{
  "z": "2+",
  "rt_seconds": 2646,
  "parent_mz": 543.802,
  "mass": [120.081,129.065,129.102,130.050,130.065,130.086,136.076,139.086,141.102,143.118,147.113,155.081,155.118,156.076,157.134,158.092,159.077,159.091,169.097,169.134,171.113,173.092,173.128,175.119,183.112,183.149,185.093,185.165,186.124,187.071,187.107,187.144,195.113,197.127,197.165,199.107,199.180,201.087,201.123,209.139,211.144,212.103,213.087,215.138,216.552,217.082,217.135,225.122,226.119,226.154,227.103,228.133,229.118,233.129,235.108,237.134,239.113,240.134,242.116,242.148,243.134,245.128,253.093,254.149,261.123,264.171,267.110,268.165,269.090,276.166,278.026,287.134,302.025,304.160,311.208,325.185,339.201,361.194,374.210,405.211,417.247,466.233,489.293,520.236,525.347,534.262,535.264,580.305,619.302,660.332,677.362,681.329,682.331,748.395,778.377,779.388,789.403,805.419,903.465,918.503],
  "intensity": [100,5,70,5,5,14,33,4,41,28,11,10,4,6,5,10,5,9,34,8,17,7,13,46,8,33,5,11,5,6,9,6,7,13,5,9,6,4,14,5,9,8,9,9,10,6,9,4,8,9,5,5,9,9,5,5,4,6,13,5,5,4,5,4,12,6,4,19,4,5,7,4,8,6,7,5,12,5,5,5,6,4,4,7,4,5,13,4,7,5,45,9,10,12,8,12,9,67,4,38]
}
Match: APLGAPYIER
Confidence in the match: 99%
PTMs: none; Bond coverage: 8 of 9; Neutral mass: 1085.589 Da; Termini: one end was not made by the enzyme; Order not fixed by the main ion series: A1-P2
Fragment matches: [(136.076, "imm Y"), (141.102, "a2"), (158.092, "y1-NH3"), (169.097, "b2"), (175.119, "y1"), (226.119, "int. GAP"), (242.148, "int. LGA"), (264.171, "b3-H2O"), (268.165, "int. PLG"), (287.134, "y2-NH3"), (304.160, "y2"), (311.208, "a4"), (339.201, "b4"), (417.247, "y3"), (580.305, "y4"), (660.332, "y5-NH3"), (677.362, "y5"), (748.395, "y6"), (805.419, "y7"), (918.503, "y8")]

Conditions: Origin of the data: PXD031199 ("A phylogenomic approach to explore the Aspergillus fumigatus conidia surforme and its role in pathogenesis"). Trypsin shaving of the conidial surface of four Aspergillus species (A. fumigatus, A. fischeri, A. oerlinghausenensis, A. lentulus) in resting and swollen (4 h germinated) conidia. The aim is to find surface proteins unique to A. fumigatus. Three biological replicates per species. Experimental condition: material: conidial surface peptides (trypsin shaving); medium: potato dextrose agar. Cleaved with trypsin. Instrument | Q Exactive HF.